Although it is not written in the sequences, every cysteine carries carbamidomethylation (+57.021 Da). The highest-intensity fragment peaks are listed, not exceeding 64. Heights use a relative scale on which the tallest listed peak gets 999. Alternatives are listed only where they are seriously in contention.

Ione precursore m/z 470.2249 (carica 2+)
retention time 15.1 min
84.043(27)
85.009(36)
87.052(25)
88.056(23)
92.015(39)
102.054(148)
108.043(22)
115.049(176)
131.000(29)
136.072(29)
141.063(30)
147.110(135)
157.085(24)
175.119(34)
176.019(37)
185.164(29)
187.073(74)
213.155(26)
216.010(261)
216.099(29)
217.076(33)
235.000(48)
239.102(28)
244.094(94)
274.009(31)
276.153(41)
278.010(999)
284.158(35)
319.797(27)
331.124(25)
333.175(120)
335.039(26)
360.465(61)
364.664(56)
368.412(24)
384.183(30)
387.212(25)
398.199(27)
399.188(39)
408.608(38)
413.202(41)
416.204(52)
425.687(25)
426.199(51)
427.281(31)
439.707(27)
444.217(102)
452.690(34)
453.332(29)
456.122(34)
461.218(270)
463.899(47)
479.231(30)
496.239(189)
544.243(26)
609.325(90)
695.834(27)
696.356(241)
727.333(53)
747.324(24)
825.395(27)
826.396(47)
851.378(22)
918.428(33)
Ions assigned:
84.04  immonium E-H2O
102.05  immonium E
115.05  b2
147.11  y1
216.10  a3
244.09  b3
276.15  y2
331.12  b4
333.18  y3
413.20  y7++
426.20  b5-H2O
444.22  b5
461.22  p-H2O++
496.24  y4
609.33  y5
696.36  y6
825.40  y7
Best candidate: GGESIYGEK (firm)
PTMs: none | Monoisotopic mass: 938.4345 Da | Cleavages seen: 7 of 8 | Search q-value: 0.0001 | Protein match: Peptidyl-prolyl cis-trans isomerase (L484_022005, W9RP45) | Location: 112-120 | Residues the ladder does not order: none

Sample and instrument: This one is from Morus alba. Conditions of this sample: material: suspension culture cells; extract: total protein, phenol extraction, tryptic digest. Digestion: trypsin. Fragmentation was carried out by CID, with 6550 iFunnel Q-TOF LC/MS as the instrument.